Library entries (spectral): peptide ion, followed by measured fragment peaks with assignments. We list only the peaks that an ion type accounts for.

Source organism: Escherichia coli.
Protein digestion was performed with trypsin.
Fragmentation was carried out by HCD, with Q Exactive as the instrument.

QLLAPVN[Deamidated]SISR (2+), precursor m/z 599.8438
84.045 17 imm(Q-NH3)
86.097 100 imm(L/I)
101.071 13 a1
141.102 11 internal-AP-CO
158.092 4 y1-NH3
169.097 4 internal-AP
169.133 15 internal-PV-CO
175.119 16 y1
183.113 4 internal-SI-H2O
197.128 25 internal-PV
201.123 54 internal-SI
214.155 35 a2
224.139 20 b2-H2O
225.123 5 b2-NH3
242.150 21 b2
245.125 4 y2-NH3
337.223 11 b3-H2O
338.206 15 b3-NH3
355.233 17 b3
387.210 8 y7(2+)
408.260 7 b4-H2O
462.266 52 y4
577.293 34 y5
590.838 3 precursor-H2O(2+)
676.360 6 y6
755.401 4 y7-H2O
773.414 38 y7
844.450 16 y8
957.534 16 y9
Match confidence: 0.99